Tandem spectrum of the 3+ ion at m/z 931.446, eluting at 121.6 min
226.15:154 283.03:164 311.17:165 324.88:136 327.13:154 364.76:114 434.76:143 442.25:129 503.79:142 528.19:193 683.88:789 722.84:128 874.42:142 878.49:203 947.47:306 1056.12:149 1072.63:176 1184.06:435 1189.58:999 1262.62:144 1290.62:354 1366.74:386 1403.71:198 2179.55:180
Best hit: DGPGVGGGQSSPEGEDPSVSLFREYLR
How sure: uncertain, 60%
Matched peaks: internal-GPGV (311.17) | b4+ (327.13) | internal-PEGED (528.19) | y11++ (683.88) | y16++ (947.47) | y22++ (1184.06) | y11+ (1366.74)

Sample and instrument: Biological source: Sparus aurata. Experimental condition: material: liver; trial: overcrowding; time: 54 days. Protease used: trypsin. MS/MS acquired on Q Exactive.